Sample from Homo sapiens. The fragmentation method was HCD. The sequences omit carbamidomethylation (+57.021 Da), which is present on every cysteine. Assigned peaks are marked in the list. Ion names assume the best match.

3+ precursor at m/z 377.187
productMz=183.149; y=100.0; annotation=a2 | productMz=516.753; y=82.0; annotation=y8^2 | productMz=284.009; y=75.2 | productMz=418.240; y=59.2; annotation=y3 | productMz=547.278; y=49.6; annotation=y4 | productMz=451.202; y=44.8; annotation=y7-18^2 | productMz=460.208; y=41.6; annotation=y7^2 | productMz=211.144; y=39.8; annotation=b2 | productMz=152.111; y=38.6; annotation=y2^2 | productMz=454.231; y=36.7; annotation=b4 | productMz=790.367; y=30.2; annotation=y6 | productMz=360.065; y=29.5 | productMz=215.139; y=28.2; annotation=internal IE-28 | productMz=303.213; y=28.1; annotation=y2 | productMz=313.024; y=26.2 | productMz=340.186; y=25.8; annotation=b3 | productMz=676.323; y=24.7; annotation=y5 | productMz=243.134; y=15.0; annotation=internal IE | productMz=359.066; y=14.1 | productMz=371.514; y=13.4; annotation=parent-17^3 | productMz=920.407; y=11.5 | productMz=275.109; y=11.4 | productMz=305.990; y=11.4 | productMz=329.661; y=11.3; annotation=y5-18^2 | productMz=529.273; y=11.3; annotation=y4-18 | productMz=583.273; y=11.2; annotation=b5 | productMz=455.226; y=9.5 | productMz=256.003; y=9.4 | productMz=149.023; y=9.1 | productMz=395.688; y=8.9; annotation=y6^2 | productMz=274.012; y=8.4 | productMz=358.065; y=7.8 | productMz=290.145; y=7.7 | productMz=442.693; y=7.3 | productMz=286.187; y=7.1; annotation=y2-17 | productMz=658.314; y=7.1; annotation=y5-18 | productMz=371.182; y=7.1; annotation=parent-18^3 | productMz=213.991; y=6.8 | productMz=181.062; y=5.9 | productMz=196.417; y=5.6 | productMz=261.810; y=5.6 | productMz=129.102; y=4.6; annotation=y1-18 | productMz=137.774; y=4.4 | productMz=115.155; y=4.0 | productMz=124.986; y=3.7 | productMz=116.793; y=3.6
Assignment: PIENEEDRK
Chance of being right: 0.99
PTMs: none
Molecular formula: C46H76N14O19
Calculated monoisotopic mass: 1128.5411 Da
Bond coverage: 7 of 8
Protein match: E3 ubiquitin-protein ligase UBR4 (UBR4, Q5T4S7)
Position in protein: 3725-3733
Precursor neutral mass: 1128.539 Da
Stretches of unproven order: R8-K9